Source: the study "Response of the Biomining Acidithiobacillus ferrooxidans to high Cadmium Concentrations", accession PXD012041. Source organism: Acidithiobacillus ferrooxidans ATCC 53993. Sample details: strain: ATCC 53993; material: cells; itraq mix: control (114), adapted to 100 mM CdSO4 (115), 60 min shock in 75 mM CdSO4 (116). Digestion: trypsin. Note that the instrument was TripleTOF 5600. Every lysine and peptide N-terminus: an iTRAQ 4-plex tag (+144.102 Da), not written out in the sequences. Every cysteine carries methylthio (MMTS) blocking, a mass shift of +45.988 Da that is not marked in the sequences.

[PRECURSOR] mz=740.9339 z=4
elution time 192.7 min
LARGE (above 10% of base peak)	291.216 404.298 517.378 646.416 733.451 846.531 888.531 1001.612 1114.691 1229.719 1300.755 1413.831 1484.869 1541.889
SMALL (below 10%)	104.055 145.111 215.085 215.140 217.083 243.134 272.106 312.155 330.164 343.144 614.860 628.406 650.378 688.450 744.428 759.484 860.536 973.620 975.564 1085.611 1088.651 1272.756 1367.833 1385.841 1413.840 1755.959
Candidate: ALSKAEILDAIAGMTVLELSELIK (firm)
PTMs: only the fixed ones
Monoisotopic mass: 2959.7245 Da
Explained intensity: 86%
Bonds covered: 18 of 23
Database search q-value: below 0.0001
Protein: Large ribosomal subunit protein bL12 (rplL, B5ELX1)
Position in protein: 2-25
Organism: Acidithiobacillus ferrooxidans
Observed mass: 2959.706 Da
Assignments:
* 104.06 = imm. M
* 291.22 = y1+
* 330.16 = int ELS
* 404.30 = y2+
* 517.38 = y3+
* 628.41 = y4-H2O+
* 646.42 = y4+
* 688.45 = b4+
* 733.45 = y5+
* 759.48 = b5+
* 846.53 = y6+
* 860.54 = a6+
* 888.53 = b6+
* 973.62 = a7+
* 975.56 = y7+
* 1001.61 = b7+
* 1088.65 = y8+
* 1114.69 = b8+
* 1229.72 = b9+
* 1272.76 = a10+
* 1300.76 = b10+
* 1385.84 = a11+
* 1413.84 = b11+
* 1484.87 = b12+
* 1541.89 = b13+
* 1755.96 = b15-H2O+